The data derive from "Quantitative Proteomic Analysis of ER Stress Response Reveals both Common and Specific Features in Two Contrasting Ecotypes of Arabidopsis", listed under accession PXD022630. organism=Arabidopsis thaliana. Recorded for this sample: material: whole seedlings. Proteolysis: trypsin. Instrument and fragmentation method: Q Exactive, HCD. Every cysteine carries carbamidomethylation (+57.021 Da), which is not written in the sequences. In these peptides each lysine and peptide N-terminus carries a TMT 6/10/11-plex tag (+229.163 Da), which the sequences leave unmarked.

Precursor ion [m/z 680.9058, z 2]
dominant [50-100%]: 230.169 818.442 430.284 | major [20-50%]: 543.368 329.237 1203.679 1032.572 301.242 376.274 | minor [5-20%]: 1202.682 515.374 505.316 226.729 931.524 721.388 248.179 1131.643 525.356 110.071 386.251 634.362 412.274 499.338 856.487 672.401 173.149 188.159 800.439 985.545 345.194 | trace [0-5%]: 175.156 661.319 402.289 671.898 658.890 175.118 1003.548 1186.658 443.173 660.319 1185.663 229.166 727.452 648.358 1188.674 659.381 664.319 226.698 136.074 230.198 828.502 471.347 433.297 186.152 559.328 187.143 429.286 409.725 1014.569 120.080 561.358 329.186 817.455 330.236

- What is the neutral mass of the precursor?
  The calculation (m/z − 1.00728) × 2 returns 1359.797 Da.

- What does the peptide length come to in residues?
  8 amino acid residues.

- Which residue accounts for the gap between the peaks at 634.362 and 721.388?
  Measured gap 87.026 versus residue mass 87.032: a match to serine (S).

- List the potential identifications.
  VTLPSEEK
Est. probability: 0.99
Alternatives: none found

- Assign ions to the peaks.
  230.169 cleaved tag
818.442 y5
430.284 b2
543.368 b3
329.237 b1
1032.572 y7
301.242 a1
376.274 y1
515.374 a3
505.316 y2
931.524 y6
721.388 y4
525.356 b3-H2O
634.362 y3
412.274 b2-H2O
856.487 b6
672.401 parent-H2O^2 isotope
402.289 a2
671.898 parent-H2O^2
443.173 internal PSEE
727.452 b5
828.502 a6
409.725 y5^2
1014.569 y7-H2O
330.236 b1 isotope

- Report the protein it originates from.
  Flavin-containing monooxygenase FMO GS-OX5 (FMOGS-OX5, A8MRX0), residues 352 to 359.

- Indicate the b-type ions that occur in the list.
  b1, b2, b3, b5 and b6.

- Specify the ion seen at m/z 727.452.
  The ion b5 gives the peak at m/z 727.452; it corresponds to the first 5 residues (VTLPS), charge 1+.